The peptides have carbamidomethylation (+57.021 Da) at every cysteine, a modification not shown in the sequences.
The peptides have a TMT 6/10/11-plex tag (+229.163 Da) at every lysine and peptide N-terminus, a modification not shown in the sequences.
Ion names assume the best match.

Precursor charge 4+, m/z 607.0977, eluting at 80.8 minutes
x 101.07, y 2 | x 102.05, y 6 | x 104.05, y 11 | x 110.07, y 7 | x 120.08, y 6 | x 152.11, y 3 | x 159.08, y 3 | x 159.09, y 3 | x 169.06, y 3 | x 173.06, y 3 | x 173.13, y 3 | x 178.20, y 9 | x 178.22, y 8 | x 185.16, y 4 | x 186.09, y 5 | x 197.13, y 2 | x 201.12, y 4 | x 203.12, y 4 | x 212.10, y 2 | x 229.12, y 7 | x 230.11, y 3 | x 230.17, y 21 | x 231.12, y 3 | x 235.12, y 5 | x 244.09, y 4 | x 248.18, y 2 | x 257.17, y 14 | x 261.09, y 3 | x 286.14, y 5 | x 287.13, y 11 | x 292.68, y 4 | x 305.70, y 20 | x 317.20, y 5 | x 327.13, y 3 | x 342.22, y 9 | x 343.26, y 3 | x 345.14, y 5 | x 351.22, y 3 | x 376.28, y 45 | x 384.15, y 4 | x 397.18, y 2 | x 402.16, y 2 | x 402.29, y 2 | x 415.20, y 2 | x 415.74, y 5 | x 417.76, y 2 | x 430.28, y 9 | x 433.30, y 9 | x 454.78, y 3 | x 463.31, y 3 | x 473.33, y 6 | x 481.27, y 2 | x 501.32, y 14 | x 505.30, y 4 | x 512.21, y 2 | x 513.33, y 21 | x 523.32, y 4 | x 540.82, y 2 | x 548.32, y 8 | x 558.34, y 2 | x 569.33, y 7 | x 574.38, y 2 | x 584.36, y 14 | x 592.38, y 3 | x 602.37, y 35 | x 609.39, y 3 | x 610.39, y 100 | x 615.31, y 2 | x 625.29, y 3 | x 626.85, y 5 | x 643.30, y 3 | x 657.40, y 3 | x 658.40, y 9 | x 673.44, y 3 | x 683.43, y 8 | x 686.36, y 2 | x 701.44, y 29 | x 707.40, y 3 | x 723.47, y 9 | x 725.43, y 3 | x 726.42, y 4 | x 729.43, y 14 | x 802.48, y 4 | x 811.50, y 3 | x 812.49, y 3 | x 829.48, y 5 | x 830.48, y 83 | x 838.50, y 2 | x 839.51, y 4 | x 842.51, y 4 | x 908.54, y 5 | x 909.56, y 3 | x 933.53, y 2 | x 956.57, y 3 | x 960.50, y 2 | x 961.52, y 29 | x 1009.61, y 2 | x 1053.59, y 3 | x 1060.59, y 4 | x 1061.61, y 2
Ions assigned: 376.28 is y(1) +K, 513.33 is y(2) +H, 257.17 is y(2)²⁺, 610.39 is y(3) +P, 305.70 is y(3)²⁺, 723.47 is y(4) +L, 454.78 is y(6)²⁺ +GQ, 1009.61 is y(7) +T, 505.30 is y(7)²⁺, 540.82 is y(8)²⁺ +A, 569.33 is y(9)²⁺ +G, 626.85 is y(10)²⁺ +D, 317.20 is b(1) +S, 430.28 is b(2) +I, 501.32 is b(3) +A, 602.37 is b(4) +T, 701.44 is b(5) +V, 830.48 is b(6) +E, 961.52 is b(7) +M, 1060.59 is b(8) +V, 592.38 is y(3)-H2O, 417.76 is y(5)-NH3²⁺, 584.36 is b(4)-H2O, 683.43 is b(5)-H2O, 402.29 is a(2), 473.33 is a(3), 574.38 is a(4), 673.44 is a(5), 802.48 is a(6), 933.53 is a(7), 159.08 is int. TG, 173.06 is int. DG, 173.13 is int. TV-CO, 186.09 is int. GQ, 201.12 is int. TV, 203.12 is int. MV-CO, 212.10 is int. GAT-H2O, 229.12 is int. VE, 230.11 is int. GAT, 231.12 is int. MV, 235.12 is int. PH, 244.09 is int. DGA, 261.09 is int. EM, 286.14 is int. IDG, 287.13 is int. TGQ, 345.14 is int. DGAT, 101.07 is imm(Q), 102.05 is imm(E), 104.05 is imm(M), 110.07 is imm(H), 230.17 is whole tag
Putative peptide: SIATVEMVIDGATGQLPHK
Est. probability: 90%
Modifications: only the fixed ones
Elemental formula: C101[13C]8H183N25[15N]2O32S
Calculated mass: 2424.3452 Da
Mass error: +6.8 ppm
Cleavages seen: 17 of 18
Source protein: Titin (Ttn, A2ASS6)
Position in protein: 233-251
Species: Mus musculus
Order not fixed by the main ion series: G14-Q15

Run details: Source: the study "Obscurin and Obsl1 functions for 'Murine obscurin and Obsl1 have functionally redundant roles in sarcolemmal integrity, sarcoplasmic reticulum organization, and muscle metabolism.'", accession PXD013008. The biological source of the sample is Mus musculus. Digest: trypsin. How were the spectra acquired? On LTQ Orbitrap Elite, using HCD.